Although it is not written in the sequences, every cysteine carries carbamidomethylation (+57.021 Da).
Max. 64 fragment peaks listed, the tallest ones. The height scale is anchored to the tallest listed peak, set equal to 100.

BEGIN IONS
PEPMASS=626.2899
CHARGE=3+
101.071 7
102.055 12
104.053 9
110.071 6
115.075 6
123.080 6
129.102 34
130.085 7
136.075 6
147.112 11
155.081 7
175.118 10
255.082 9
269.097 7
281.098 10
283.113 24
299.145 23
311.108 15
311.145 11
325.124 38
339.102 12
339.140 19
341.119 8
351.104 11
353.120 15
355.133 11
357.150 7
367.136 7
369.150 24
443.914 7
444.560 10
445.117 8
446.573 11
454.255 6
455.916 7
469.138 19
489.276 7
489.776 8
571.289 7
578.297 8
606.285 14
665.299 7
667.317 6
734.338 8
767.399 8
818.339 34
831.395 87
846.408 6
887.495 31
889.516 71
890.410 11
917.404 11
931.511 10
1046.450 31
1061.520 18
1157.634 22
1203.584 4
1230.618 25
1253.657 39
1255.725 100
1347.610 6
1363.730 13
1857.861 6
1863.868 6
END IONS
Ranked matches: {"MTARDQDVEPGAPSM(ox)GAK": "highly likely"}
Chemical formula: C75H125N23O29S2
Monoisotopic mass: 1875.8455 Da
Precursor error: +1.3 ppm
Protein's organism: Mus musculus
Measured neutral mass: 1875.848 Da
Order taken from the database: M1-D7, G11-A12, P13-A17
Interpreted peaks: 101.071: Imm-Q | 102.055: Imm-E | 104.053: Imm-M | 129.102: y1-H2O+ | 130.085: y1-NH3+ | 147.112: y1+ | 606.285: y6+ | 734.338: y8+ | 767.399: y9-CH4SO+ | 818.339: b7+ | 831.395: y9+ | 917.404: b8+ | 1046.450: b9+

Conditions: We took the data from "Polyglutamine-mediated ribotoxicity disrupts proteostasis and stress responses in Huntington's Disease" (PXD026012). The study's record names Homo sapiens and Mus musculus. Polysome or detergent-resistant aggregate proteins precipitated with methanol-chloroform, reduced, alkylated and trypsin digested in urea. Peptides were separated by nanoLC on a C18 EASY-Spray column and analysed by data-dependent MS/MS on a Q Exactive Plus or Orbitrap Elite. Experimental condition: method: HCD, Orbitrap MS/MS peak list (MaxQuant). Cleaved with trypsin. Where isotope peaks gave a fragment's charge, it was converted to its singly charged m/z.